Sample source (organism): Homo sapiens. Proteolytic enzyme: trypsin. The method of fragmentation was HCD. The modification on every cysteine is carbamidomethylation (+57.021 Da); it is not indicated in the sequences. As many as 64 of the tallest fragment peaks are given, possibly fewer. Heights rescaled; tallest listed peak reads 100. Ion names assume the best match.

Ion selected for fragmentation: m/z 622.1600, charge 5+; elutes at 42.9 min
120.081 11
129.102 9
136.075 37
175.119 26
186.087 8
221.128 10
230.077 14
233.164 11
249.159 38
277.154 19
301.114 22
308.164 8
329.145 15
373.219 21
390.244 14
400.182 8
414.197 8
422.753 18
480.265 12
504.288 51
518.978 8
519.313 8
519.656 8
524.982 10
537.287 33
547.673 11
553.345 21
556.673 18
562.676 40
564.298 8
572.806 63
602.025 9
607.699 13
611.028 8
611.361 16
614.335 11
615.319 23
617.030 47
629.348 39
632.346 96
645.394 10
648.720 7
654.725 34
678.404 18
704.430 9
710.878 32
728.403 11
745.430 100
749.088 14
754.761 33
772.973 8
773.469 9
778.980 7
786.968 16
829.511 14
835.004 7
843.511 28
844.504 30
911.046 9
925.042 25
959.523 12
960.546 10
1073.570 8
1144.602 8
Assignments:
y1: 175.119
y3: 390.244
y4: 504.288
y5: 632.346
y6: 745.430
y6^2+: 373.219
y7: 844.504
y7^2+: 422.753
y8: 959.523
y8^2+: 480.265
y9: 1073.570
y9^2+: 537.287
y10: 1144.602
y10^2+: 572.806
y11^2+: 629.348
y12^2+: 710.878
b13^2+: 786.968
b13^3+: 524.982
b14^2+: 843.511
b14^3+: 562.676
b15^2+: 925.042
b15^3+: 617.030
b16^3+: 654.725
b17^3+: 678.404
b19^3+: 754.761
y5-H2O: 614.335
y5-NH3: 615.319
y5-NH3^2+: 308.164
y6-NH3: 728.403
y10-NH3^2+: 564.298
b12-H2O^2+: 704.430
b14-NH3^2+: 835.004
AN internal: 186.087
ND internal: 230.077
LY-CO internal: 249.159
LY internal: 277.154
AND internal: 301.114
NDV internal: 329.145
ANDV internal: 400.182
LAND internal: 414.197
immonium F: 120.081
immonium Y: 136.075
Peptide: ELRKAKSNRKLTFLYLANDVIQNSKR as its M+1 isotope
Match probability: 0.90
Mods: none
Chemical formula: C137H233N43O39
Matched intensity: 82%
Backbone bonds with an ion: 12 of 25
Source protein: Regulation of nuclear pre-mRNA domain-containing protein 1B (RPRD1B, Q9NQG5)
Residues: 47-72
Organism: Homo sapiens
Neutral mass: 3105.764 Da (M+1 peak)